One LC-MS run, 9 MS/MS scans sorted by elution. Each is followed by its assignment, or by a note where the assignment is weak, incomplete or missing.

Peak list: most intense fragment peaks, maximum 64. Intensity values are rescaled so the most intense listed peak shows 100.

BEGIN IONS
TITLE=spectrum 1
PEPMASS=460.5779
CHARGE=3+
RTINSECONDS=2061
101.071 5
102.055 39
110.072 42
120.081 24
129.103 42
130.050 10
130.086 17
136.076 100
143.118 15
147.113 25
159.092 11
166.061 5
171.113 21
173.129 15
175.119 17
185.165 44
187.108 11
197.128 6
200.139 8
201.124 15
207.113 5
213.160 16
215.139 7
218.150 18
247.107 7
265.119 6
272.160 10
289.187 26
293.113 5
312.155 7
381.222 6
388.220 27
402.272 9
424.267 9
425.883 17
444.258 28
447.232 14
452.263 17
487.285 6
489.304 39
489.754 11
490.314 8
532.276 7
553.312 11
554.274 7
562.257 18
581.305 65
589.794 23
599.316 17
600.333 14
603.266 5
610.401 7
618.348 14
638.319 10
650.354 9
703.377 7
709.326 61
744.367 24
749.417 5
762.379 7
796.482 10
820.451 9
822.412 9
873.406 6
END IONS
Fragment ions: 102.055 [a1] | 129.103 [y1-H2O] | 130.086 [y1-NH3] | 136.076 [imm Y] | 147.113 [y1] | 200.139 [y2-H2O] | 201.124 [y2-NH3] | 215.139 [a2] | 218.150 [y2] | 265.119 [Q[Deamidated]Y-CO internal] | 272.160 [y3-NH3] | 289.187 [y3] | 293.113 [Q[Deamidated]Y internal] | 381.222 [b3-H2O] | 402.272 [y4] | 452.263 [b4-H2O] | 489.304 [y5] | 581.305 [b5-H2O] | 599.316 [b5] | 600.333 [y6-H2O] | 618.348 [y6] | 744.367 [b6-H2O] | 762.379 [b6] | 873.406 [b7-H2O]
Peptide: EIRAQ[Deamidated]YESLAAK (confidence 99%)
Precursor error: +1.9 ppm
Explained intensity: 48%
Bonds covered: 7 of 11

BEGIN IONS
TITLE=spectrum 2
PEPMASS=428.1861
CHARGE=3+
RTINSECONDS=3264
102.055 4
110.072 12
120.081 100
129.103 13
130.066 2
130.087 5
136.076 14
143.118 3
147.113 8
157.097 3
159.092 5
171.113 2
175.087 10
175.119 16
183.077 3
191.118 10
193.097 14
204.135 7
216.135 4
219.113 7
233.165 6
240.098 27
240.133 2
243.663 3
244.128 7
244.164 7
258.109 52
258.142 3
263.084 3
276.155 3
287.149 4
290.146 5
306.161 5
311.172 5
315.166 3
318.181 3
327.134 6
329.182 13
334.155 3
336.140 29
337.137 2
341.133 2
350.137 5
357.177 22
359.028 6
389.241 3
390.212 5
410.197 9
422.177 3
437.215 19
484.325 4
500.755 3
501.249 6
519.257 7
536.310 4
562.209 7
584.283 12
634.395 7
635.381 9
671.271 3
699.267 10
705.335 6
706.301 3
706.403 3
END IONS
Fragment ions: 110.072 [imm H] | 120.081 [imm F] | 175.119 [y1] | 219.113 [y3++] | 263.084 [a2] | 290.146 [y2] | 341.133 [b5-H2O++] | 350.137 [b5++] | 437.215 [y3] | 562.209 [b4] | 584.283 [y4] | 671.271 [a5] | 699.267 [b5]
Peptide: C[Pyro-carbamidomethyl]FRDHFFDR (confidence 60%)

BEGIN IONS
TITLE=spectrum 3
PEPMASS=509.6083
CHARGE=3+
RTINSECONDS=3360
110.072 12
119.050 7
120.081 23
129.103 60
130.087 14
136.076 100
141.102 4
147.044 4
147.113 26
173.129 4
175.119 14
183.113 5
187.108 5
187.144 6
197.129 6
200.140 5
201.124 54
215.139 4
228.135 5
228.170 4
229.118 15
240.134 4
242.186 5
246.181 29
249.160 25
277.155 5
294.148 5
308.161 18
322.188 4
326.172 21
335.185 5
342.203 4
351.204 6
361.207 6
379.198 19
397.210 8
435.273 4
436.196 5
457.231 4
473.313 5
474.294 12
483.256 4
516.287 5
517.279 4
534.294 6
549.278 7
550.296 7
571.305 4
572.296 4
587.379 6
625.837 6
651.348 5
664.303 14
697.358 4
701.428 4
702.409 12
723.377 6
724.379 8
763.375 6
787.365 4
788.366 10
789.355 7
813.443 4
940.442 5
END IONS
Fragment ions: 129.103 [y1-H2O] | 130.087 [y1-NH3] | 136.076 [imm Y] | 147.113 [y1] | 228.170 [y2-H2O] | 246.181 [y2] | 249.160 [a2] | 277.155 [b2] | 342.203 [DLL internal] | 361.207 [y3] | 457.231 [DLLN[Deamidated] internal] | 474.294 [y4] | 516.287 [b4-H2O] | 534.294 [b4] | 587.379 [y5] | 625.837 [y10++] | 697.358 [b5] | 702.409 [y6] | 813.443 [y7-NH3] | 940.442 [b7]
Peptide: YLKEYQDLLN[Deamidated]VK (confidence 99%)
Precursor error: +0.2 ppm
Explained intensity: 47%
Bonds covered: 9 of 11

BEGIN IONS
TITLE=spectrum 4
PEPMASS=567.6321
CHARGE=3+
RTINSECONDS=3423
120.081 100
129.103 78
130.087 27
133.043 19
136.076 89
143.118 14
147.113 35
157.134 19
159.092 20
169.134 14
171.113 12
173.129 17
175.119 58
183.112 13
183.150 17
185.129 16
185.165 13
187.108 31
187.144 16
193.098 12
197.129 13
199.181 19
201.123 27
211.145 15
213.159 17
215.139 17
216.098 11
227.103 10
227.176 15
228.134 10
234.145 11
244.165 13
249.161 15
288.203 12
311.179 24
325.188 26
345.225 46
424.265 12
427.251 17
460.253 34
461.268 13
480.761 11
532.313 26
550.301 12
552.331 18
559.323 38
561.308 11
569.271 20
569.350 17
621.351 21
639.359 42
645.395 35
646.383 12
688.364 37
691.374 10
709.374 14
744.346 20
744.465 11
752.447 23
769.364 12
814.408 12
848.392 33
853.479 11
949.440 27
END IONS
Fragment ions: 133.043 [imm C(cam)] | 175.119 [y1] | 288.203 [y2] | 311.179 [b2] | 345.225 [y3] | 424.265 [b3] | 427.251 [b7++] | 460.253 [y4] | 552.331 [b4] | 559.323 [y5] | 621.351 [b5-H2O] | 639.359 [b5] | 688.364 [y6] | 752.447 [b6] | 848.392 [y7] | 853.479 [b7] | 949.440 [y8]
Peptide: [Delta:H(2)C(2)]-RQIQSLTC[Carbamidomethyl]EVDGLR (confidence 85%)
Precursor error: +4.1 ppm
Explained intensity: 32%
Bonds covered: 12 of 13

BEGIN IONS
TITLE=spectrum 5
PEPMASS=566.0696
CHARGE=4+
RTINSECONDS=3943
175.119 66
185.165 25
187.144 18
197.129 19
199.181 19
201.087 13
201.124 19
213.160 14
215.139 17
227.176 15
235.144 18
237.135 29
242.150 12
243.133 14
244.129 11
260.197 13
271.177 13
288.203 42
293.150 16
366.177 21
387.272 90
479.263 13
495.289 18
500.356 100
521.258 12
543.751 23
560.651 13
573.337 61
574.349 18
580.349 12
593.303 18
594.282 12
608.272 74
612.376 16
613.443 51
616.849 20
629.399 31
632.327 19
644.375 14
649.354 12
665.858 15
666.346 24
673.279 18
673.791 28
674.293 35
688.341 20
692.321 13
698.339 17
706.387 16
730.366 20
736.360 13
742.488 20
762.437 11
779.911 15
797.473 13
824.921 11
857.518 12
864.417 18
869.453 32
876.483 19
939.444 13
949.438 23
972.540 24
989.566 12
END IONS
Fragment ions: 175.119 [y1] | 237.135 [b2] | 271.177 [y2-NH3] | 288.203 [y2] | 366.177 [b3] | 387.272 [y3] | 479.263 [b4] | 500.356 [y4] | 613.443 [y5] | 736.360 [b6] | 742.488 [y6] | 824.921 [b14++] | 864.417 [b7]
Peptide: VHELEQQN[Deamidated]KVLEAELLVLR (confidence 75%) / VHELEQQ[Deamidated]NKVLEAELLVLR (confidence 5%)
The doubt is over which residue is modified.

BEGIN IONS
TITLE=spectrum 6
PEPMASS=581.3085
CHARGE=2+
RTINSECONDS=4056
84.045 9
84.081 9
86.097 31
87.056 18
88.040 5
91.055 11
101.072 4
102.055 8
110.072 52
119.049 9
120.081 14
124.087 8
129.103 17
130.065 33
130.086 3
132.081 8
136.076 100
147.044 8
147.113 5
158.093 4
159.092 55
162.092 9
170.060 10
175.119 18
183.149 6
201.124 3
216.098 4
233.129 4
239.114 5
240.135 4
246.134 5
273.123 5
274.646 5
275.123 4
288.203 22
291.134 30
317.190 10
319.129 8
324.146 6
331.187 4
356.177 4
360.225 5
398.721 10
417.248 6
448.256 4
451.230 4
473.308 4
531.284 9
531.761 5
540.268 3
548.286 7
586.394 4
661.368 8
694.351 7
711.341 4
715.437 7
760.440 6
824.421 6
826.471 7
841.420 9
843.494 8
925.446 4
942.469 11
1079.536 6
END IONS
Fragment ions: 84.045 [imm E-H2O] | 84.081 [imm K-NH3] | 86.097 [imm L/I] | 87.056 [imm N] | 101.072 [imm Q] | 102.055 [imm E] | 129.103 [y1-H2O] | 130.086 [y1-NH3] | 136.076 [imm Y] | 147.113 [y1] | 291.134 [a2] | 319.129 [b2] | 360.225 [y3] | 473.308 [y4] | 586.394 [y5] | 715.437 [y6] | 826.471 [y7-NH3] | 843.494 [y7]
Peptide: [Delta:H(2)C(2)]-EYQELLNVK (confidence 70%)

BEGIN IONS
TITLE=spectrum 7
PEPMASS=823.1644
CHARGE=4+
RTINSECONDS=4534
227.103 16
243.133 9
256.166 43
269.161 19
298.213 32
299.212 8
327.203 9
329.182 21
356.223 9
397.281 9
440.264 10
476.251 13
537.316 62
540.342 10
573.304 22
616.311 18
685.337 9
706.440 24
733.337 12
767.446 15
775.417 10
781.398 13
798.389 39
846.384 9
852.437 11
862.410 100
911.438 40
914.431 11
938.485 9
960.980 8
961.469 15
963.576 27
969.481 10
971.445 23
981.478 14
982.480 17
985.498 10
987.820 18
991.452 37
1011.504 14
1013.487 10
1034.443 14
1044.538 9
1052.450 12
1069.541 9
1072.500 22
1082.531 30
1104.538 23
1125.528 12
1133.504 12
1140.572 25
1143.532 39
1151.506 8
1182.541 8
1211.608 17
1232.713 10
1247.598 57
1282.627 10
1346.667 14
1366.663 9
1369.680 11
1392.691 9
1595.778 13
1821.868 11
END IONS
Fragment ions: 256.166 [b3] | 327.203 [b4] | 685.337 [y11++] | 781.398 [y5] | 798.389 [y13++] | 852.437 [y6] | 911.438 [y15++] | 960.980 [y16++] | 981.478 [y7] | 982.480 [y7 isotope] | 987.820 [y26+++] | 1011.504 [y27+++] | 1082.531 [y8] | 1282.627 [y10] | 1369.680 [y11] | 1595.778 [y13] | 1821.868 [y15]
Peptide: AALAGGTTM[Oxidation]IIDHVVPEPESSLTEAYEKWR at M+2 (confidence 90%)
Explained intensity: 26%
Bonds covered: 11 of 29

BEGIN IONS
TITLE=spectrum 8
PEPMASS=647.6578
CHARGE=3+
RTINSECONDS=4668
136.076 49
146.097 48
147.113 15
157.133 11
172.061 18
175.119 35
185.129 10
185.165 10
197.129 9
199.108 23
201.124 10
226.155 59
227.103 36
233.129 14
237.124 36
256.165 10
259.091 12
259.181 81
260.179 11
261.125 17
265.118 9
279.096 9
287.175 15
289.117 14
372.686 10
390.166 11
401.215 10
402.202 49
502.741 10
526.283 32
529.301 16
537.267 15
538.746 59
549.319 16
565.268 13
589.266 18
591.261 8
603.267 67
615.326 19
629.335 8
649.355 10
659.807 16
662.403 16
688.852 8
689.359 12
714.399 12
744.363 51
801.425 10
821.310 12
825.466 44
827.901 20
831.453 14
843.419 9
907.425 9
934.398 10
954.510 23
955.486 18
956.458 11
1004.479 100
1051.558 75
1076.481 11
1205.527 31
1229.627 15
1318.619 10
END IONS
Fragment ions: 136.076 [imm Y] | 175.119 [y1] | 259.181 [a2] | 287.175 [b2] | 372.686 [y7++] | 402.202 [b3] | 502.741 [y9++] | 565.268 [b4] | 688.852 [y12++] | 689.359 [y12++ isotope] | 744.363 [y7] | 827.901 [y14++] | 907.425 [y8] | 1004.479 [y9] | 1229.627 [y11]
Peptide: [Delta:H(2)C(2)]-LFDYFPKPYPNSEAAR (confidence 80%)

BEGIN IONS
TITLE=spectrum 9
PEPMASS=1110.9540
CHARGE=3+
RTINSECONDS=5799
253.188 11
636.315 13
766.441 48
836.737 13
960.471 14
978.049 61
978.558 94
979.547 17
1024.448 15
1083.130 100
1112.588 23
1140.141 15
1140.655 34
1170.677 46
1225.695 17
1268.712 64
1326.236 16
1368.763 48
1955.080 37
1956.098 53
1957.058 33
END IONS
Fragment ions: 978.049 [y18++] | 978.558 [y18++ isotope] | 1083.130 [y20++] | 1140.141 [y21++] | 1170.677 [y11] | 1268.712 [y24++] | 1368.763 [y26++] | 1955.080 [y18] | 1956.098 [y18 isotope]
Peptide: FSTSGLSISGLNPLPNPSYLLPPRILSATTSK at M+2 (confidence 60%)

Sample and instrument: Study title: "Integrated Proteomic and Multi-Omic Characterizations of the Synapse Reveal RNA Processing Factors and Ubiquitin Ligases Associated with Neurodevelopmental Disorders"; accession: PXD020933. Species in the dataset: Homo sapiens and Mus musculus. Sample conditions: strain: hiPSC-derived induced neurons; material: induced neurons; time: 3 weeks; extract: postsynaptic density fraction. Digestion protease: trypsin. The measurements used Q Exactive as the mass spectrometer and HCD for fragmentation.